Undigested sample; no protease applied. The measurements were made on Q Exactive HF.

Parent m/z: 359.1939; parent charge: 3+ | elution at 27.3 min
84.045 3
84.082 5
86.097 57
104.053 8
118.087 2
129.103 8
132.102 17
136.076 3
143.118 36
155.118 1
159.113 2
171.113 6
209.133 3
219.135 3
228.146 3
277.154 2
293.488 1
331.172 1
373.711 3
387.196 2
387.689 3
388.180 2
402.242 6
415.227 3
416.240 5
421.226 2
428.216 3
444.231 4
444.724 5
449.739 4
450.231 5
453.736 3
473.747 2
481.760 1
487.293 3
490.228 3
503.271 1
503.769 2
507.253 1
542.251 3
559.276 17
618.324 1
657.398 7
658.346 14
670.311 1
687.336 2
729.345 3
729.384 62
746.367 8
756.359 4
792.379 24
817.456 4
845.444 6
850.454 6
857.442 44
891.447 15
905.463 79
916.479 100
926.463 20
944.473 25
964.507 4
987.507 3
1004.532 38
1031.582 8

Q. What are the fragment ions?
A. Imm-Q-NH3 at 84.045, Imm-L/I at 86.097, Imm-M at 104.053, y1 at 132.102, a2 at 143.118, b2 at 171.113, y2 at 219.135, y7-H2O^2+ at 444.231, y7-NH3^2+ at 444.724, int. MRRD at 559.276, y5 at 618.324, b6 at 729.384, b7 at 857.442, y7 at 905.463, a8 at 916.479, b8-H2O at 926.463, b8 at 944.473, y8-NH3 at 987.507, y8 at 1004.532

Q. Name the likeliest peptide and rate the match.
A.
  AVMRRDQSL (confidence 0.99)

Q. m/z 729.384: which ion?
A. At m/z 729.384: b6, corresponding to the first 6 residues (AVMRRD), charge 1+.

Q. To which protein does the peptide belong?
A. Proteasome subunit alpha type-7 (PSMA7, O14818), residues 209 to 217.

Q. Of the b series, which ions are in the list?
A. b2, b6, b7 and b8.

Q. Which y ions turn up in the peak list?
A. y1, y2, y5, y7 and y8.